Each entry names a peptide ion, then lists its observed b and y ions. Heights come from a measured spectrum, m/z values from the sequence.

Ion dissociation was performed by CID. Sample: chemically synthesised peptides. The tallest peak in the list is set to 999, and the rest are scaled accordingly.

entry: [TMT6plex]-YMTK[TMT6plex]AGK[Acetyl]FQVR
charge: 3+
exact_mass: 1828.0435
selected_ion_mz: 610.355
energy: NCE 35
          MZ    Intensity   Annotation
     175.119           40           y1
     274.187           20           y2
     393.234          150           b1
     402.246           30           y3
     491.793          170         b4++
     524.274          100           b2
     527.312          200         b5++
     549.314           80           y4
     555.823          140         b6++
     602.872           40         y8++
     625.322           50           b3
     640.875          909         b7++
     653.396          260         y9++
     714.410          480         b8++
     719.420          639           y5
     776.441          150           y6
     778.439          999         b9++
     827.973          380        b10++
     847.478          160           y7
    1053.617           10           b5
    1280.744           30           b7
//

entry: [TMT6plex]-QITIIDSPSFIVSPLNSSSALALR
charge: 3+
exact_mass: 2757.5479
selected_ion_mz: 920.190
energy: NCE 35
          MZ    Intensity   Annotation
     288.203           37           y2
     358.229           12           b1
     359.240          111           y3
     471.313           37           b2
     472.324           74           y4
     516.296           12        y10++
     543.361           62           y5
     564.822          197        y11++
     572.361           62           b3
     630.393           62           y6
     657.872          814        y13++
     685.445          247           b4
     714.414           62        y14++
     717.425          111           y7
     787.949           62        y15++
     798.529          333           b5
     804.457          136           y8
     831.465           49        y16++
     879.991           74        y17++
     913.556           49           b6
     981.021           25        y19++
    1000.588          247           b7
    1031.584           37          y10
    1037.563           25        y20++
    1094.105           12        y21++
    1128.637          851          y11
    1184.672           62           b9
    1215.669          999          y12
    1314.738          321          y13
    1331.741          123          b10
    1427.822           62          y14
    1444.825          111          b11
    1543.893          234          b12
    1630.925          136          b13
//

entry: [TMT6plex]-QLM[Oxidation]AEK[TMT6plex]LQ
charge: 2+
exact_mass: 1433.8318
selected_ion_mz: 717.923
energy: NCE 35
          MZ    Intensity   Annotation
     358.229          500           b1
     471.313          250           b2
     588.347          500         b6++
     617.418          500           y3
     644.889          999         b7++
     817.498          250           y5
     818.428          250           b5
//

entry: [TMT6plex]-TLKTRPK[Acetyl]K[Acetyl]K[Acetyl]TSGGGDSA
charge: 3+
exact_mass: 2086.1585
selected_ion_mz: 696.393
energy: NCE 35
          MZ    Intensity   Annotation
     286.702           20         b3++
     331.218           50           b1
     406.157           40           y5
     411.185           10         y9++
     415.276          240         b5++
     444.302           20           b2
     463.178          130           y6
     463.803           50         b6++
     496.238           10        y10++
     548.856          290         b7++
     550.210          380           y7
     572.397           40           b3
     581.291          170        y11++
     629.817           40        y12++
     633.908          599         b8++
     651.258          290           y8
     673.445          220           b4
     718.961          979         b9++
     758.392           20        y14++
     769.485          999        b10++
     813.001          729        b11++
     821.364           90           y9
     822.439          100        y15++
     878.981           10        y16++
     926.598           10           b6
     956.047           50        b15++
     991.469           50          y10
    1258.627           20          y12
//

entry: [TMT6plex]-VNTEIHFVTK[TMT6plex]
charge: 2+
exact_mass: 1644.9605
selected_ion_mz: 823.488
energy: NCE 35
          MZ    Intensity   Annotation
     329.239          180           b1
     376.276          420           y1
     443.282          150           b2
     462.261           60         b6++
     477.323          639           y2
     487.305           10         y6++
     535.795          110         b7++
     544.329          160           b3
     576.392          579           y3
     585.329           10         b8++
     602.350           10         y8++
     635.853           10         b9++
     659.372          100         y9++
     673.372          999           b4
     723.460          749           y4
     786.456          889           b5
     860.519          879           y5
     923.515          519           b6
     973.603          519           y6
    1070.583          609           b7
    1102.646          120           y7
    1169.652          370           b8
    1203.693          130           y8
    1270.699          110           b9
    1317.736          300           y9
//

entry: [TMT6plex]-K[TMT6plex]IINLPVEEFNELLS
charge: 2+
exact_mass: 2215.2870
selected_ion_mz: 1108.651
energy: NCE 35
          MZ    Intensity   Annotation
     587.428           30           b1
     618.926           30         b7++
     683.447           50         b8++
     700.512           30           b2
     747.968          150         b9++
     813.596           50           b3
     821.503          110        b10++
     878.524          230        b11++
     927.639           80           b4
     943.045          999        b12++
     999.587          939        b13++
    1040.723          230           b5
    1056.130          440        b14++
    1176.578           20          y10
    1236.844           60           b7
    1365.887           40           b8
    1494.930           40           b9
    1641.998           30          b10
//

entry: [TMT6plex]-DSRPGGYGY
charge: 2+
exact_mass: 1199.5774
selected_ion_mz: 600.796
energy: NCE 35
          MZ    Intensity   Annotation
     182.081           20           y1
     239.103           70           y2
     345.197          679           b1
     371.706           20         b5++
     400.217           60         b6++
     402.166           20           y3
     432.229           60           b2
     459.187           50           y4
     481.748           70         b7++
     510.259          150         b8++
     588.330          120           b3
     613.262          220           y6
     769.363           40           y7
     856.395          999           y8
     962.489           10           b7
    1019.511           10           b8
//

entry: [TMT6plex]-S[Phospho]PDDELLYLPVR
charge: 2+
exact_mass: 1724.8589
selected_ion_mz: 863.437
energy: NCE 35
          MZ    Intensity   Annotation
     274.187           10           y2
     371.240          180           y3
     397.169          460           b1
     437.281           10         y7++
     484.324          210           y4
     501.803           10         y8++
     559.316           20         y9++
     609.248          360           b3
     616.830           40        y10++
     647.388          180           y5
     665.356           70        y11++
     724.275          539           b4
     760.472          829           y6
     853.318          420           b5
     873.556          190           y7
     966.402          210           b6
    1002.598          639           y8
    1079.486          120           b7
    1117.625          480           y9
    1232.652           80          y10
    1242.549          160           b8
    1329.705          999          y11
    1355.633          180           b9
    1452.686          100          b10
    1551.755           80          b11
//

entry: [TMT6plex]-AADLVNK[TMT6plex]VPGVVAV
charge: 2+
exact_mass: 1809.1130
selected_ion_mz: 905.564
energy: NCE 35
          MZ    Intensity   Annotation
     301.207           30           b1
     372.244           30           b2
     487.271          330           b3
     541.334          180           y6
     585.866          200         b7++
     600.355          110           b4
     635.400          849         b8++
     640.403           30           y7
     683.927           20         b9++
     699.424          100           b5
     712.437          260        b10++
     755.464           20        y13++
     761.971          829        b11++
     811.506          999        b12++
     813.467           80           b6
     847.024          749        b13++
     997.661           30           y8
    1111.704           70           y9
    1170.725          140           b7
    1210.772           40          y10
    1269.793          539           b8
    1323.856          110          y11
    1438.883           20          y12
    1509.920           10          y13
//

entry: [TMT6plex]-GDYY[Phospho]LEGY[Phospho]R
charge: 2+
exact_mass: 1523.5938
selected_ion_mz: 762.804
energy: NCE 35
          MZ    Intensity   Annotation
     287.192           80           b1
     359.152           30         y5++
     402.219          939           b2
     418.149          130           y2
     475.170          989           y3
     562.198           50         y7++
     565.282          170           b3
     604.213           90           y4
     619.712           50         y8++
     717.297          380           y5
     808.312          320           b4
     921.396          340           b5
     960.326          120           y6
    1050.438          999           b6
    1107.460          190           b7
    1123.390          969           y7
    1238.417          120           y8
    1350.489          320           b8
//

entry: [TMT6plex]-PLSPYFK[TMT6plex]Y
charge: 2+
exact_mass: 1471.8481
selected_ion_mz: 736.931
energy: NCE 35
          MZ    Intensity   Annotation
     327.223           12           b1
     440.307          290           b2
     517.281           12         y6++
     527.339          383           b3
     539.339          267           y2
     573.823           46         y7++
     624.392           35           b4
     646.394          534         b7++
     686.407          465           y3
     787.455           93           b5
     849.471           81           y4
     934.524           70           b6
     946.524          999           y5
    1033.556          465           y6
    1146.640           81           y7
//

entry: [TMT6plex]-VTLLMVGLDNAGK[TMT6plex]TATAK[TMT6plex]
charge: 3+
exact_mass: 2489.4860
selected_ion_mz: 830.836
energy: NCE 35
          MZ    Intensity   Annotation
     329.239          160           b1
     376.276          170           y1
     430.286          180           b2
     447.313           90           y2
     539.355           60         y6++
     543.370          330           b3
     548.361          180           y3
     567.866          180         y7++
     603.385          130         y8++
     619.398          170           y4
     656.454          480           b4
     660.406          999         y9++
     717.919          150        y10++
     720.445          280           y5
     774.461          170        y11++
     787.495          519           b5
     802.972          599        y12++
     852.506          370        y13++
     886.031          220        b13++
     886.563          589           b6
     918.027          629        y14++
     936.555          120        b14++
     943.585          350           b7
     972.074          200        b15++
     974.569          480        y15++
    1022.597          140        b16++
    1031.111          260        y16++
    1056.669           70           b8
    1058.116           90        b17++
    1077.703           40           y6
    1081.635          749        y17++
    1134.725          130           y7
    1171.696          350           b9
    1205.762           40           y8
    1285.739           50          b10
    1319.805           50           y9
    1356.776           40          b11
    1413.797           20          b12
    1434.832           40          y10
    1547.916           20          y11
    1604.937           50          y12
    1704.006           10          y13
//

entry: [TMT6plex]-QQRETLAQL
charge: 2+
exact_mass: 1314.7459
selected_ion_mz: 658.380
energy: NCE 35
          MZ    Intensity   Annotation
     260.160           30           y2
     331.198           20           y3
     358.229           60           b1
     386.219           60         b4++
     436.743           60         b5++
     479.769          100         y8++
     486.287           30           b2
     493.285          190         b6++
     528.804          280         b7++
     545.329           20           y5
     592.833          999         b8++
     642.388           50           b3
     771.431           40           b4
     830.473           40           y7
     872.479           30           b5
     958.532           70           y8
     985.563           80           b6
    1056.600          210           b7
//